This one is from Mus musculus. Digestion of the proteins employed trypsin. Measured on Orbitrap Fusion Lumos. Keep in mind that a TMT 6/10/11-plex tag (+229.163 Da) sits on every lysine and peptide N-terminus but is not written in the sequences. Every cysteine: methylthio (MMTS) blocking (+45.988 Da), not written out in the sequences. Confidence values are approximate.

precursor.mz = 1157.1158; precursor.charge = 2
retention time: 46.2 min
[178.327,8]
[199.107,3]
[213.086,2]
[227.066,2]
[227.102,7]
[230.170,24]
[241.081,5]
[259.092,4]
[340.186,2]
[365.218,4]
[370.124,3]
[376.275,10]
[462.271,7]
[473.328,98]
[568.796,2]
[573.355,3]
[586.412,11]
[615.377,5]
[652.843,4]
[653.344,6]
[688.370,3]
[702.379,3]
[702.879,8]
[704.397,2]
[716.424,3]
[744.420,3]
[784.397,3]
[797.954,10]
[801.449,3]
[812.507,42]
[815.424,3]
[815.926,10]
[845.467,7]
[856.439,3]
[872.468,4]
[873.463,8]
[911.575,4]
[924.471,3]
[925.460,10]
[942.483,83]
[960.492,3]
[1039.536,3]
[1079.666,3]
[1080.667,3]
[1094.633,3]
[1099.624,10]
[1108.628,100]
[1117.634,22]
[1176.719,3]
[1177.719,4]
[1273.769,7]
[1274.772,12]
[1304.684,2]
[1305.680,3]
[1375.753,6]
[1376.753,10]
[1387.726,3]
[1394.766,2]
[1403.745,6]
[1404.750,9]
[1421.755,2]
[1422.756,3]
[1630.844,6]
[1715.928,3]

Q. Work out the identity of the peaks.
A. [(376.28, "y1"), (473.33, "y2"), (586.41, "y3"), (812.51, "y5"), (911.58, "y6"), (1079.67, "y8"), (1176.72, "y9"), (1273.77, "y10"), (615.38, "b3"), (744.42, "b4"), (873.46, "b5"), (1422.76, "y11-H2O"), (856.44, "b5-NH3"), (942.48, "b6-H3PO4"), (1039.54, "b7-H3PO4"), (568.80, "b8-H3PO4 2+"), (1304.68, "b10-H3PO4"), (652.84, "b10-H3PO4 2+"), (1403.75, "b11-H3PO4"), (702.38, "b11-H3PO4 2+"), (815.42, "b13-H3PO4 2+"), (716.42, "a4"), (845.47, "a5"), (199.11, "int(PE-CO)"), (227.10, "int(PE)"), (241.08, "int(EE-H2O)"), (259.09, "int(EE)"), (340.19, "int(PEI)"), (365.22, "int(PPAV)"), (462.27, "int(PPPAV)"), (230.17, "intact tag"), (653.34, "b10-H3PO4 2+ M+1"), (1080.67, "y8 M+1"), (1177.72, "y9 M+1"), (1305.68, "b10-H3PO4 M+1"), (1404.75, "b11-H3PO4 M+1")]

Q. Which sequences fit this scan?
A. TQREES[Phospho]PPPAVPEIPK - 99%

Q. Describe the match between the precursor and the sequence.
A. Using the theoretical m/z of 1157.1164, one obtains an error of -0.5 ppm.

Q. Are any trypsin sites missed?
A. 1 missed, following R3.